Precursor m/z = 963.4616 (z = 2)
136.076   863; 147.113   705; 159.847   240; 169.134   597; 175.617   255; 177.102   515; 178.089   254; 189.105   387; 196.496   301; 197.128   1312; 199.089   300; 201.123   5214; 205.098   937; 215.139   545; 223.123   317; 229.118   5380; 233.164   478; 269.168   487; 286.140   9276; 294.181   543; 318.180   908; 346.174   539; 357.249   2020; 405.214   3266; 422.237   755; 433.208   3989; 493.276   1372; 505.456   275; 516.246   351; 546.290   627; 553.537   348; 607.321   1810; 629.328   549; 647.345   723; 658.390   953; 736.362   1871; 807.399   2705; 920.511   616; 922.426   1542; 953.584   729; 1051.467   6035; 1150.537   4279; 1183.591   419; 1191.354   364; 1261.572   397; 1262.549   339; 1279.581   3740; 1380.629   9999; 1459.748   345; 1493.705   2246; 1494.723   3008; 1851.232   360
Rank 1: DIGFLTEVEDAENAQFK
Confidence in the match: very strong
Modified residues: none | Chemical formula: C85H128N20O31 | Calculated monoisotopic mass: 1924.9054 Da | Mass error: +1.7 ppm | Bond coverage: 15 of 16 | Source protein: DNA polymerase beta (polX, A0A060HHM4) | Location: 12-28 | Stretches of unproven order: D1-I2
Fragment ions: 1380.63 -> y12, 286.14 -> b3, 1051.47 -> y9, 229.12 -> b2, 201.12 -> a2, 1150.54 -> y10, 433.21 -> b4, 1279.58 -> y11, 405.21 -> y3-NH3, 807.40 -> y7, 1493.71 -> y13, 736.36 -> y6, 607.32 -> y5, 922.43 -> y8, 493.28 -> y4, 197.13 -> internal LT-H2O, 205.10 -> internal GF, 318.18 -> internal IGF, 422.24 -> y3, 647.35 -> b6, 147.11 -> y1, 546.29 -> b5, 629.33 -> b6-H2O, 215.14 -> internal LT, 294.18 -> y2, 177.10 -> internal GF-CO, 1261.57 -> y11-H2O, 1262.55 -> y11-NH3

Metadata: Sample: Nitrososphaera viennensis EN76. Sample conditions: strain: EN76; material: cells; treatment: copper limitation (TETA chelator); time: 13 days; extract: TRIzol protein extract. Digestion protease: trypsin. Mass spectrometer used: Q Exactive Plus. The software merged each recognised isotope cluster into one peak at charge 1.